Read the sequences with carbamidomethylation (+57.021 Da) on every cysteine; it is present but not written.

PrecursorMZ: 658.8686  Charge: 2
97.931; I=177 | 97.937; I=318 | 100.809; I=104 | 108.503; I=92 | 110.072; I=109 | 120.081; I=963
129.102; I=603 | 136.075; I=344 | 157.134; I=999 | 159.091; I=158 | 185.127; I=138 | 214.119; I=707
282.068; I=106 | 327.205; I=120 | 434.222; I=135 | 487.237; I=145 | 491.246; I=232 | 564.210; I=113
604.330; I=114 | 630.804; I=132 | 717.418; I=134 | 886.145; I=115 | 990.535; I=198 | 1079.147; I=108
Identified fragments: 129.102 [y1-H2O], 214.119 [b2], 327.205 [b3], 434.222 [y4], 487.237 [b4], 491.246 [y5], 604.330 [y6], 717.418 [y7], 990.535 [y9]
Putative peptide: (+43.01)-AVLCLLLGGTEK
Conf.: 90%
PTMs: carbamylation on the N-terminus
Molecular formula: C57H101N15O18S
Monoisotopic mass: 1315.7170 Da
Error: +4.3 ppm
Explained intensity: 38%
Bond coverage: 7 of 11
Order not shown by the fragments: A1-V2, G9-K12

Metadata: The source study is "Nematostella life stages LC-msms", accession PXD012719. The sample comes from Nematostella vectensis. Cleaved with trypsin. Fragmentation by HCD; spectra measured on Q Exactive.